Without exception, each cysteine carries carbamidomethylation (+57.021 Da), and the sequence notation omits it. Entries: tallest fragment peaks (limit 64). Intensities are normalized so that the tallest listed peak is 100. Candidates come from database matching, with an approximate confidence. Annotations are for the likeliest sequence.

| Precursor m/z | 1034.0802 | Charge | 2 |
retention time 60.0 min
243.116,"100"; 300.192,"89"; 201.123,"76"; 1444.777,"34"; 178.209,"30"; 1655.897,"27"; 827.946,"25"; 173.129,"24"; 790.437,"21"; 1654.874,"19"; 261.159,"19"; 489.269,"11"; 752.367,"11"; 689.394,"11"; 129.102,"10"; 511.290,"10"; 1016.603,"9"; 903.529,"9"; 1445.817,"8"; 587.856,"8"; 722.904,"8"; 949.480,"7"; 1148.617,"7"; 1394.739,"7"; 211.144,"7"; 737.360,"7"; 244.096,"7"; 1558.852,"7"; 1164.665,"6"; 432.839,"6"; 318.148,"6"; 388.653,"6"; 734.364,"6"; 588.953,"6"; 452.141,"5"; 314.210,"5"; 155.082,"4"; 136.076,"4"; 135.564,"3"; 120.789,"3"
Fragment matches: 129.10 y1-H2O, 136.08 Imm-Y, 155.08 internal-PG, 173.13 a2, 201.12 b2, 211.14 internal-LP, 261.16 y2, 300.19 b3, 314.21 internal-SIL, 318.15 internal-PGY, 489.27 y4, 689.39 y6, 790.44 y7, 827.95 y15++, 903.53 y8, 1016.60 y9, 1164.67 b11, 1654.87 y15, 1655.90 y15 iso1
Proposed peptide: TVVLPGYSSFLITSILDNK
Confidence: 0.90
PTMs: none; Molecular formula: C96H155N21O29; Calculated monoisotopic mass: 2066.1300 Da; Error: +7.7 ppm; Explained intensity: 57%; Neutral mass: 2066.146 Da; Stretches of unproven order: T1-V2, P5-F10, S14-I15, L16-D17, N18-K19

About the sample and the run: Recorded for this sample: run type: standard; material: synthetic tryptic peptide pool. Acquisition: HCD on Orbitrap Fusion ETD. Material: synthetic peptides.